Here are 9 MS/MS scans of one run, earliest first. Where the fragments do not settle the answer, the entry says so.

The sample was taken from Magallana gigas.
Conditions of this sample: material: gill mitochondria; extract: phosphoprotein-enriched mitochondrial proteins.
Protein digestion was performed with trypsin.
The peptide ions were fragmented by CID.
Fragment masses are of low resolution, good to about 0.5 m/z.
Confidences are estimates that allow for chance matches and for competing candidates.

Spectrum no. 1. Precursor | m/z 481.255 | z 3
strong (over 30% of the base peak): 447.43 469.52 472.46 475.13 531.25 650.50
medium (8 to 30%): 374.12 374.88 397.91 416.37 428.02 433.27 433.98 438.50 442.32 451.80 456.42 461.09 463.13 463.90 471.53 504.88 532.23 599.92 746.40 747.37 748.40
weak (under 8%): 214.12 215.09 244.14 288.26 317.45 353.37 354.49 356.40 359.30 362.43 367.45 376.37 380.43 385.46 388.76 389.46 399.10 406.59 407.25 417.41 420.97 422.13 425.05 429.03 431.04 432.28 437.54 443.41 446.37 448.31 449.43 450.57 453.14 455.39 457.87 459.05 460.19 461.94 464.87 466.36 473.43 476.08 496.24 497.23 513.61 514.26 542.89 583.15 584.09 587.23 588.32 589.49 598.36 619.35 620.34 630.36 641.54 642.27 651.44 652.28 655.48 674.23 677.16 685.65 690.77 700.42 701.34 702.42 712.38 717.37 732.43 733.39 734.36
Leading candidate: AATNRPNSVDGALR - firm, 99%
What each peak is:
288.26: y2
531.25: y5
630.36: y6
717.37: y7
599.92: y11^2+
650.50: y12^2+
433.98: y12^3+
244.14: b3
456.42: b9^2+
397.91: b8-H2O^2+
447.43: b9-H2O^2+
504.88: b10-H2O^2+
416.37: y4 or y8^2+
475.13: parent-H2O^3+
532.23: y5 isotope

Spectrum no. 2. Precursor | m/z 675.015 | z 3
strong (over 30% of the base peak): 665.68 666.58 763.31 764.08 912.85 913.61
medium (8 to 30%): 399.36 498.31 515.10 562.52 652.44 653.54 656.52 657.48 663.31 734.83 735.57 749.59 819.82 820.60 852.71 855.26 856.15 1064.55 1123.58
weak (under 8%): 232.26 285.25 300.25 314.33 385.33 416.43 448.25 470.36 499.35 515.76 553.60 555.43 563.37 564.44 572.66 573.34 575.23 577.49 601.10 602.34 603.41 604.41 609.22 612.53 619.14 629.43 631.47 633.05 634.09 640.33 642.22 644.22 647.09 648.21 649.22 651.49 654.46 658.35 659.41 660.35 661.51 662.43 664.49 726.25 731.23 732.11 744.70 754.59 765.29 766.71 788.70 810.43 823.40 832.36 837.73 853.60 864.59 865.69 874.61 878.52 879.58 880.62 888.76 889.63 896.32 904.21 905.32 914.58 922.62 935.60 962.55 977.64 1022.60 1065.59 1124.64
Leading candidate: VVDALGNPIDGRGPVN(deam)TDGR - fair, 80%
What each peak is:
232.26: y2
448.25: y4
662.43: y6
515.10: y10^2+
734.83: y14^2+
763.31: y15^2+
819.82: y16^2+
855.26: y17^2+
912.85: y18^2+
385.33: b4
498.31: b5
555.43: b6
652.44: b7-NH3
499.35: b5 isotope

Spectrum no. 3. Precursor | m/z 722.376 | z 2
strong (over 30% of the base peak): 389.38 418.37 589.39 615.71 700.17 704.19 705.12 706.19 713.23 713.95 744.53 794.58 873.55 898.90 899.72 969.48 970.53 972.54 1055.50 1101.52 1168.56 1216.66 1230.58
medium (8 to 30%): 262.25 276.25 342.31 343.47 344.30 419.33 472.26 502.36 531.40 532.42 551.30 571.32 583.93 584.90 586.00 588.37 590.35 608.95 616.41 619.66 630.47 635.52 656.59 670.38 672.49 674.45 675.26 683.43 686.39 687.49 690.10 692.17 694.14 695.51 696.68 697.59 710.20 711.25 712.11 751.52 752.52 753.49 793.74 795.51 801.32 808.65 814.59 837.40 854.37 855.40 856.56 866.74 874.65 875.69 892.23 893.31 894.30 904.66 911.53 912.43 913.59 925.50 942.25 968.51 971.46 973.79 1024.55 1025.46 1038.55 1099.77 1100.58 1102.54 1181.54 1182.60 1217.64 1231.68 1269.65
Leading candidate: NIN(deam)EVENQILTR - good, 95%
What each peak is:
276.25: y2
389.38: y3
502.36: y4
630.47: y5
744.53: y6
873.55: y7
972.54: y8
1101.52: y9
551.30: y9^2+
1216.66: y10
608.95: y10^2+
472.26: b4
571.32: b5
700.17: b6
1055.50: b9
1168.56: b10
1269.65: b11
1038.55: b9-NH3
713.23: parent-H2O^2+
874.65: y7 isotope
1102.54: y9 isotope
1217.64: y10 isotope

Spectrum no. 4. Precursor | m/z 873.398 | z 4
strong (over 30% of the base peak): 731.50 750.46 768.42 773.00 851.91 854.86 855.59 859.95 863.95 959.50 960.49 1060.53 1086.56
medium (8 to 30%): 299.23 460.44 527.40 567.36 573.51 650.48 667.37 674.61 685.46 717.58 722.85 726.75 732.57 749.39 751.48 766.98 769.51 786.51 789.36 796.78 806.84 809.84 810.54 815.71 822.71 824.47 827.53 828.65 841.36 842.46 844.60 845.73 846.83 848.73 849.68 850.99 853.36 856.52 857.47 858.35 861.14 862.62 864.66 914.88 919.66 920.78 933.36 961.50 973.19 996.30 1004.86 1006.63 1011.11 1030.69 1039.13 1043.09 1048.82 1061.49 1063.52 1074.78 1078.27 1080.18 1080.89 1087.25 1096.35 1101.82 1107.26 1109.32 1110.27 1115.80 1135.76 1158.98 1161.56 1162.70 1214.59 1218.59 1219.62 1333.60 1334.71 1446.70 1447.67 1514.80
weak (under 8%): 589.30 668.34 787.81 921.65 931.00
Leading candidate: KESESC(cam)DC(cam)LQGFQM(ox)THSLGGGTGSGMGTLLISK via the M+1 peak - tentative, 40%; or KESESC(cam)DC(cam)LQGFQ(deam)M(ox)THSLGGGTGSGMGTLLISK - speculative, 20%; or KESESC(cam)DC(cam)LQ(deam)GFQM(ox)THSLGGGTGSGMGTLLISK - speculative, 20%
What each peak is (best match):
573.51: y5
674.61: y6
731.50: y7
862.62: y8
919.66: y9
1006.63: y10
1063.52: y11
768.42: y17^2+
996.30: b8
1109.32: b9
1086.56: b31^3+
460.44: y4 or y9^2+
1078.27: b18^2+ or y31^3+
732.57: y7 isotope
1110.27: b9 isotope

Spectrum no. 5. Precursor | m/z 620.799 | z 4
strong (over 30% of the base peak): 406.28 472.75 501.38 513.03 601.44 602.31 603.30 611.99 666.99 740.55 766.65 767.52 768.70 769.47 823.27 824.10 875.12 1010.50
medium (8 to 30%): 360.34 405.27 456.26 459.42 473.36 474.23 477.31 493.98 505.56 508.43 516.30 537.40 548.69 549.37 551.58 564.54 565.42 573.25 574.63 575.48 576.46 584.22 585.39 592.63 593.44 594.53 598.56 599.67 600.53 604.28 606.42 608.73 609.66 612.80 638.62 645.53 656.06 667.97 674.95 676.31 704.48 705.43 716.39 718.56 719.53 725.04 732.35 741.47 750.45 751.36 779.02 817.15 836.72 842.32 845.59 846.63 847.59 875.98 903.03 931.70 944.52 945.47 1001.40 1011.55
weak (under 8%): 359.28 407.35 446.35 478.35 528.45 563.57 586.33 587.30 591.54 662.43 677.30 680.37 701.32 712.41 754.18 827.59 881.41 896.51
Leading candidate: KLH(cam)GDSPYFVMFGPDIC(cam)GPGTK - speculative, 35%; or KLHGD(cam)SPYFVMFGPDIC(cam)GPGTK - speculative, 20%; or K(cam)LHGDSPYFVMFGPDIC(cam)GPGTK - speculative, 10%; or KLHGDSPYFVM(cam)FGPDIC(cam)GPGTK - speculative, 5%
The peaks do not settle the modification site.
What each peak is (best match):
459.42: y5
732.35: y7
944.52: y9
472.75: y9^2+
1001.40: y10
501.38: y10^2+
601.44: b10^2+
666.99: b11^2+
740.55: b12^2+
768.70: b13^2+
513.03: b13^3+
875.12: b15^2+
931.70: b16^2+
945.47: y9 isotope

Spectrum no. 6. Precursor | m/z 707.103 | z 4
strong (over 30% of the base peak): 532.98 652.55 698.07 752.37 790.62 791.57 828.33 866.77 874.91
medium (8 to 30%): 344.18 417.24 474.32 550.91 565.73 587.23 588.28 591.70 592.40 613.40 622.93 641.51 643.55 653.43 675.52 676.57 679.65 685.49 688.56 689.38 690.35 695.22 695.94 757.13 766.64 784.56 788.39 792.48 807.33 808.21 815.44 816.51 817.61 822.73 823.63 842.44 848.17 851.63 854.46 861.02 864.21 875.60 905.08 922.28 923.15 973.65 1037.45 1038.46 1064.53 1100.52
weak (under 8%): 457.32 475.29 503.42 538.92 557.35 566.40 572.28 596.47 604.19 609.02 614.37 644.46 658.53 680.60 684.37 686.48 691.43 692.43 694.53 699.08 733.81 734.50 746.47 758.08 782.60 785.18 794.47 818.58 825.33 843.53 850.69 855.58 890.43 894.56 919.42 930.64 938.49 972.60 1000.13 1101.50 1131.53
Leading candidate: DLDLDMSKVNIN(deam)GGAVSIGHPIGMSGAR - good, 95%
What each peak is:
788.39: y8
641.51: y13^2+
791.57: y17^2+
848.17: y18^2+
905.08: y19^2+
752.37: y23^3+
828.33: y25^3+
866.77: y26^3+
344.18: b3
457.32: b4
572.28: b5
1131.53: b10
622.93: b11^2+

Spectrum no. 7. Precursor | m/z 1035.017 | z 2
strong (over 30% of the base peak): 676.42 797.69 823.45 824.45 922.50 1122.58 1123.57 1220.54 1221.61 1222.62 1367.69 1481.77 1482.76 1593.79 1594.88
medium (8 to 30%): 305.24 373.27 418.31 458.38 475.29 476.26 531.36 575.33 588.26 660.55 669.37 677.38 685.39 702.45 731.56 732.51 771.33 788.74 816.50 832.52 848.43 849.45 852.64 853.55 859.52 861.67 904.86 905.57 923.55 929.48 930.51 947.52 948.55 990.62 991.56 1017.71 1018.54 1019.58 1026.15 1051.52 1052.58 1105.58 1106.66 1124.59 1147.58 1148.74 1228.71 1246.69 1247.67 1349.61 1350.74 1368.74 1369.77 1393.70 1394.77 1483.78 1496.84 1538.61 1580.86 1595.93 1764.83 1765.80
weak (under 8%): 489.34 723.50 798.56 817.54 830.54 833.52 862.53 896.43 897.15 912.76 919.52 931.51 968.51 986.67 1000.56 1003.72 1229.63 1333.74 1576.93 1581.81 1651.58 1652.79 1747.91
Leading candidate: FLSQPFQVAEVFTGQE(cam)GK - fair, 65%; or FLSQPFQVAEVFTGQEGK(cam) - speculative, 5%
The peaks do not settle the modification site.
What each peak is (best match):
575.33: y5
676.42: y6
823.45: y7
922.50: y8
1051.52: y9
1122.58: y10
1221.61: y11
1349.61: y12
1496.84: y13
1593.79: y14
797.69: y14^2+
861.67: y15^2+
476.26: b4
848.43: b7
947.52: b8
1147.58: b10
1246.69: b11
1393.70: b12
373.27: y3-NH3
1105.58: y10-NH3
1576.93: y14-NH3
458.38: b4-H2O
702.45: b6-H2O
830.54: b7-H2O
929.48: b8-H2O
1000.56: b9-H2O
1228.71: b11-H2O
919.52: a8
990.62: a9
1026.15: parent-H2O^2+
677.38: y6 isotope
824.45: y7 isotope
923.55: y8 isotope
948.55: b8 isotope
1052.58: y9 isotope
1106.66: y10-NH3 isotope
1123.57: y10 isotope
1148.74: b10 isotope
1222.62: y11 isotope
1247.67: b11 isotope
1350.74: y12 isotope
1394.77: b12 isotope
1594.88: y14 isotope

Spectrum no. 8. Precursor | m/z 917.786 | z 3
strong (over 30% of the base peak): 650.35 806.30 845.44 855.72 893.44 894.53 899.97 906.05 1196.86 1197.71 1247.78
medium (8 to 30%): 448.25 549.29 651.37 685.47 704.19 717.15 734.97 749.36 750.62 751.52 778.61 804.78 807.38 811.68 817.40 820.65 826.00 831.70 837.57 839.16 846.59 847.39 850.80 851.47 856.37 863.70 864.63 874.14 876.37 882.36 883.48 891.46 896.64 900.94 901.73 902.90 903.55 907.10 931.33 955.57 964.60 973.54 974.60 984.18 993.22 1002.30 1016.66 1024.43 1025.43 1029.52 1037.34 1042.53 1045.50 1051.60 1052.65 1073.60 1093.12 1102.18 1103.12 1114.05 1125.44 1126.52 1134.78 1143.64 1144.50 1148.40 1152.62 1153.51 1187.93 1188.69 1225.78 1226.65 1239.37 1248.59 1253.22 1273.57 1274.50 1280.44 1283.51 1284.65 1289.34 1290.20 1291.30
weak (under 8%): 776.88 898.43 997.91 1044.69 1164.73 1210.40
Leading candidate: LSTPTYGDLNH(cam)LVSATMSGVTTC(cam)LR - fair, 70%
What each peak is:
448.25: y3
549.29: y4
650.35: y5
749.36: y6
806.30: y7
893.44: y8
1024.43: y9
1125.44: y10
1283.51: y12
845.44: y15^2+
1016.66: y18^2+
1225.78: y22^2+
685.47: b12^2+
734.97: b13^2+
778.61: b14^2+
864.63: b16^2+
973.54: b18^2+
1051.60: b20^2+
1102.18: b21^2+
1152.62: b22^2+
1289.34: b24^2+
876.37: y8-NH3
817.40: b8-H2O or y22^3+
1045.50: b10-NH3 or y19^2+
651.37: y5 isotope
807.38: y7 isotope
894.53: y8 isotope
1025.43: y9 isotope
1284.65: y12 isotope

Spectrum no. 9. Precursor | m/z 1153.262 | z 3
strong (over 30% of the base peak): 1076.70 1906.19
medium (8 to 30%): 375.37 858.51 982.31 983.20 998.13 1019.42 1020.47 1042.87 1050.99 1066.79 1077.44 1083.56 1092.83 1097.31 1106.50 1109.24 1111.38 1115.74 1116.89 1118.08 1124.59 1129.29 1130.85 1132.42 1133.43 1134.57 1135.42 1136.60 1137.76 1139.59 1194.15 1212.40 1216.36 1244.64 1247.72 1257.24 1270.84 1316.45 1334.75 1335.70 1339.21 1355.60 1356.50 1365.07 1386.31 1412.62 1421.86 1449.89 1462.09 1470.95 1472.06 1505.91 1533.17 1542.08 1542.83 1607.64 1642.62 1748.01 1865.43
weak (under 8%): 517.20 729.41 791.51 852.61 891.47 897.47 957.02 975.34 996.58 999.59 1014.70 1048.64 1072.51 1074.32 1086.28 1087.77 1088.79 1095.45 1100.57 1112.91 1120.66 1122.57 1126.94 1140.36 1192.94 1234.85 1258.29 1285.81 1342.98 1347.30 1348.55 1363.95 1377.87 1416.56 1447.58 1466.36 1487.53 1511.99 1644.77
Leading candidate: GMIWNTDLVETLELQNLMVN(deam)ALQTIVAAEAR - speculative, 30%; or GMIWNTDLVETLELQNLMVNALQ(deam)TIVAAEAR - speculative, 15%; or GMIWN(deam)TDLVETLELQNLMVNALQTIVAAEAR - speculative, 15%
The peaks do not settle the modification site.
What each peak is (best match):
375.37: y3
517.20: y5
729.41: y7
1194.15: b21^2+
1365.07: b24^2+
1421.86: b25^2+
1642.62: b30^2+
1124.59: y11-H2O
1355.60: b12-H2O